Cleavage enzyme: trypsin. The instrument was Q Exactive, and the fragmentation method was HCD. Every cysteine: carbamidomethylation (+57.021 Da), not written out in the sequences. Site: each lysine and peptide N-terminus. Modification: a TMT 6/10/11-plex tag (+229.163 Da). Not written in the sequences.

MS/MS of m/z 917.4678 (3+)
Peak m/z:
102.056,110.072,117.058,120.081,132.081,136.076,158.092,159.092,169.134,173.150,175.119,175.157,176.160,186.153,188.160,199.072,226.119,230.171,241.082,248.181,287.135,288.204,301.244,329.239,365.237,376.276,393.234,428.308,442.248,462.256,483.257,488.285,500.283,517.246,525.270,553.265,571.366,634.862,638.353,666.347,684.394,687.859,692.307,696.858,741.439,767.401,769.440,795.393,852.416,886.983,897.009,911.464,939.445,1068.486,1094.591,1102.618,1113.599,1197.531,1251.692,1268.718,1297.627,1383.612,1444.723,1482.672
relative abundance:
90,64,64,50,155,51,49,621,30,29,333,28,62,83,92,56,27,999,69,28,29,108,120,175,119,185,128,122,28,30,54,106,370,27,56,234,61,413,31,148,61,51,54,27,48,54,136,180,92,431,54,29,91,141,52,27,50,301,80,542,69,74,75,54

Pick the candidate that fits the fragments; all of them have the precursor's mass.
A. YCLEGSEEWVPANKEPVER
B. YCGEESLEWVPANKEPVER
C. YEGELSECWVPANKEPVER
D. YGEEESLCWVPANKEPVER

A fits best. The counts of b and y ions that match are 15 for A, 11 for B, 9 for C and 9 for D.

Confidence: almost certain, 99%
Annotated peaks: y1 175.119, y4 500.283, y9 1268.718, y9 2+ 634.862, y10 2+ 684.394, b1 393.234, b2 553.265, b3 666.347, b4 795.393, b5 852.416, b6 939.445, b7 1068.486, b8 1197.531, b9 1383.612, b10 1482.672, y1-NH3 158.092, y2-NH3 287.135, y4-NH3 483.257, y9-NH3 1251.692, a1 365.237, a2 525.270, a3 638.353, a4 767.401, precursor-H2O 3+ 911.464, int(PANKE) 769.440, imm E 102.056, imm Y 136.076, imm W 159.092, whole tag 230.171